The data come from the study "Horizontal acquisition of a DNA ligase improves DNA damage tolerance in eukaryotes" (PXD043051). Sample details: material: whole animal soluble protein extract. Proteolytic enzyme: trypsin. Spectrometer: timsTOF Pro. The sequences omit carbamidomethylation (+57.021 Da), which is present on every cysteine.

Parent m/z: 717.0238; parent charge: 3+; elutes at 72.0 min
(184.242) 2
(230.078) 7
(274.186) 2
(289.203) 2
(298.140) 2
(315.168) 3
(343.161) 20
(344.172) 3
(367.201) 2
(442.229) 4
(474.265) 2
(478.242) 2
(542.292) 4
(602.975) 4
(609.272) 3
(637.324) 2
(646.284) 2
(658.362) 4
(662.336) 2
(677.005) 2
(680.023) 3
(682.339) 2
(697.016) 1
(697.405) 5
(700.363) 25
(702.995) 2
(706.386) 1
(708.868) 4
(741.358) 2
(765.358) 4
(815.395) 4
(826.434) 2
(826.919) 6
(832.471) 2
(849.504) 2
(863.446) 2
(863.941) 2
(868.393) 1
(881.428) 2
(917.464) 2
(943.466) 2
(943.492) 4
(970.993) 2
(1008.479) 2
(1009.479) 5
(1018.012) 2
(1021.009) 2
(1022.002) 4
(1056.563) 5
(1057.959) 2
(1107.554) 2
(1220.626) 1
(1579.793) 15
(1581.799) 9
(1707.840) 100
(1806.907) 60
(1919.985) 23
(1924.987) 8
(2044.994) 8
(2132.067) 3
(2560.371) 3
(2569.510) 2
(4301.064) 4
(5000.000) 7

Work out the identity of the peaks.
274.19 = y2 +VR, 474.27 = y4 +AE, 700.36 = y6 +PE, 815.40 = y7 +D, 943.49 = y8 +K, 1056.56 = y9 +L, 708.87 = y12^2 +CSL, 1579.79 = y13 +Y, 1707.84 = y15 +GA, 1806.91 = y16 +V, 602.98 = y16^3, 1919.99 = y17 +L, 1018.01 = y18^2 +D, 230.08 = b2 +ND, 343.16 = b3 +L, 442.23 = b4 +V, 682.34 = y6-H2O, 1009.48 = y18-NH3^2, 765.36 = b14-NH3^2, 315.17 = a3, 298.14 = internal PEA

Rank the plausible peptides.
  NDLVGAYCSLLKDPEAEVR (prob. 0.99)